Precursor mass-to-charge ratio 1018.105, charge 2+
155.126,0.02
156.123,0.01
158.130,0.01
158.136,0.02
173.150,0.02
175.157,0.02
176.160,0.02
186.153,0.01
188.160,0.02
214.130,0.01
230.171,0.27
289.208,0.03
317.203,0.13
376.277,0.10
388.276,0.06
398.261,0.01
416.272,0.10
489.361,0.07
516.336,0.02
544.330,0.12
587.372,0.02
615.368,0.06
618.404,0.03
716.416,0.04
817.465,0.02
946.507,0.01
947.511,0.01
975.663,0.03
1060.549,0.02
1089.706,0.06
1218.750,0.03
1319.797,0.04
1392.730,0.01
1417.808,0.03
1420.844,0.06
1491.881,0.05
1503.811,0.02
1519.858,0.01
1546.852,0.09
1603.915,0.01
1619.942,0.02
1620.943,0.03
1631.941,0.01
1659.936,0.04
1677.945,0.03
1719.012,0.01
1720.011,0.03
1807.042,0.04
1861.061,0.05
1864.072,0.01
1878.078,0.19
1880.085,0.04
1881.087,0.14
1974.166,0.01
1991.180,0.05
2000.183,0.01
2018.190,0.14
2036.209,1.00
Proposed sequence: (tmt)-SVQATTENK(tmt)ELK(tmt)
Confidence: confident
Chemical formula: C80[13C]12H158N19[15N]3O28; Theoretical neutral mass: 2034.1930 Da; Explained intensity: 46%; Bonds covered: 11 of 11; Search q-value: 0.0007; Protein: Delta(3,5)-Delta(2,4)-dienoyl-CoA isomerase, mitochondrial (ECH1, Q13011); Location: 310-321; Protein's organism: Homo sapiens; Measured neutral mass: 2034.195 Da
Fragment annotation: 230.171 is intact tag; 317.203 is b1; 544.330 is b3; 376.277 is y1; 416.272 is b2; 1546.852 is b10; 489.361 is y2; 1420.844 is y8; 615.368 is b4; 1089.706 is y5; 388.276 is a2; 1491.881 is y9; 1319.797 is y7; 1659.936 is b11; 716.416 is b5; 289.208 is a1; 975.663 is y4; 618.404 is y3; 1218.750 is y6; 1620.943 is y10 isotope; 1720.011 is y11 isotope; 1417.808 is b9; 516.336 is a3; 1619.942 is y10; 587.372 is a4; 817.465 is b6; 1060.549 is b8; 1631.941 is a11; 1719.012 is y11; 946.507 is b7; 398.261 is b2-H2O

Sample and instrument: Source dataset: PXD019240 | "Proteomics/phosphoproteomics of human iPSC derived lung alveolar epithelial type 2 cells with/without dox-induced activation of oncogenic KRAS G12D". Source species: Homo sapiens. Recorded for this sample: strain: iPSC line with NKX2-1 GFP and SFTPC tdTomato reporters; material: iPSC-derived alveolar epithelial type 2 cells; genotype: doxycycline-inducible KRAS G12D in AAVS1; extract: whole proteome; tmt mix: doxycycline vs vehicle. For digestion, trypsin was used. The data come from Q Exactive HF-X. The peak lists were processed by MaxQuant, which moves fragments of known charge to their 1+ m/z.